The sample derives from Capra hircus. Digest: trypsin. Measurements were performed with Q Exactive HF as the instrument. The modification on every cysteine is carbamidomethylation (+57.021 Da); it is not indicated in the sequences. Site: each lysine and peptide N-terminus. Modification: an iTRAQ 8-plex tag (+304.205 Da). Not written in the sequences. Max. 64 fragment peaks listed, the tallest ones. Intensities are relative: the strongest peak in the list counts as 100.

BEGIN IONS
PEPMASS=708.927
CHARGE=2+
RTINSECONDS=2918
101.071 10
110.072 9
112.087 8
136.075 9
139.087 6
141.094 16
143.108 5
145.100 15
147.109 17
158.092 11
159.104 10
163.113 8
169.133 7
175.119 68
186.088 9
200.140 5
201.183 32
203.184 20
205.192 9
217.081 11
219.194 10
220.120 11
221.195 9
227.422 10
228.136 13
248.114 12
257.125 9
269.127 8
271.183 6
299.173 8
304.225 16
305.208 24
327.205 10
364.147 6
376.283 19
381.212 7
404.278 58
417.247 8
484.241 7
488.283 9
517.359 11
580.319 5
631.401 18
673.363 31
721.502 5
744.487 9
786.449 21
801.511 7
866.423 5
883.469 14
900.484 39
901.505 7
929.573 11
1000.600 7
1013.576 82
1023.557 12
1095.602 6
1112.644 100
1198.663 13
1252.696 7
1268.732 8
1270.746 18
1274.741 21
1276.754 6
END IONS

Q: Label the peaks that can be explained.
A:
  101.071 imm Q
  112.087 imm R-NH3
  158.092 y(1)-NH3+
  175.119 y(1)+
  186.088 int GQ
  200.140 int LN-CO
  228.136 int LN
  257.125 int GQA
  299.173 int LGQ
  376.283 a(1)+
  404.278 b(1)+
  417.247 y(3)+
  488.283 y(4)+
  517.359 b(2)+
  631.401 b(3)+
  673.363 y(6)+
  744.487 b(4)+
  786.449 y(7)+
  801.511 b(5)+
  883.469 y(8)-NH3+
  900.484 y(8)+
  929.573 b(6)+
  1000.600 b(7)+
  1013.576 y(9)+

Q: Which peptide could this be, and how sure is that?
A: VLNLGQALER (99%)

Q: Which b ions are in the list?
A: b1, b2, b3, b4, b5, b6 and b7.

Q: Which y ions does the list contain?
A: y1, y3, y4, y6, y7, y8 and y9.

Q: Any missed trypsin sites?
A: It has none.